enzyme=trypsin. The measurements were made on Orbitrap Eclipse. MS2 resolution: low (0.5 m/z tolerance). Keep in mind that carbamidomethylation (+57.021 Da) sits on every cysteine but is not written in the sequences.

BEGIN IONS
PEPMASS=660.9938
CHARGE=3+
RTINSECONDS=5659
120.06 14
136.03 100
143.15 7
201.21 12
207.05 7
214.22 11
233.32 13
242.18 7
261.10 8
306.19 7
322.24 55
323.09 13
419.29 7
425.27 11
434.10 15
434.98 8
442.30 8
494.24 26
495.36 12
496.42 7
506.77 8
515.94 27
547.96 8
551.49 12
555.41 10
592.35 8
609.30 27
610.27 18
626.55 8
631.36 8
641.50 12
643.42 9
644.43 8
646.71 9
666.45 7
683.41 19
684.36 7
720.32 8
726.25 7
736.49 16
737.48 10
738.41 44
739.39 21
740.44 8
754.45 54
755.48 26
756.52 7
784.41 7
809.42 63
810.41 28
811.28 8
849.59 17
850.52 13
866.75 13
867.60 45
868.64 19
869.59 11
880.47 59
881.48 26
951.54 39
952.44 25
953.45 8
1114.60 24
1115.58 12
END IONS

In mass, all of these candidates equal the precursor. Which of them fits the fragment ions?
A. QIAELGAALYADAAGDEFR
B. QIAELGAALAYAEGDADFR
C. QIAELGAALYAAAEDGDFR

Option: C; peptide: QIAELGAALYAAAEDGDFR. b and y ions matched in the spectrum: 10 for A, 10 for B and 14 for C.

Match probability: 99%
Peaks accounted for:
* 120.06 = F immonium
* 136.03 = Y immonium
* 214.22 = a(2)+
* 242.18 = b(2)+
* 322.24 = y(2)+
* 419.29 = y(3)-H2O+
* 425.27 = b(4)-NH3+ or b(9)-H2O++
* 442.30 = b(4)+
* 494.24 = y(4)+
* 495.36 = y(4)+ isotope
* 515.94 = b(10)++
* 551.49 = b(11)++
* 555.41 = b(5)+
* 592.35 = y(5)-NH3+
* 609.30 = y(5)+
* 666.45 = b(7)-NH3+
* 683.41 = b(7)+
* 684.36 = b(7)+ isotope
* 736.49 = b(8)-H2O+
* 738.41 = y(6)+
* 739.39 = y(6)+ isotope
* 754.45 = b(8)+
* 755.48 = b(8)+ isotope
* 809.42 = y(7)+
* 810.41 = y(7)+ isotope
* 849.59 = b(9)-H2O+
* 867.60 = b(9)+
* 868.64 = b(9)+ isotope
* 880.47 = y(8)+
* 881.48 = y(8)+ isotope
* 951.54 = y(9)+
* 952.44 = y(9)+ isotope
* 1114.60 = y(10)+
* 1115.58 = y(10)+ isotope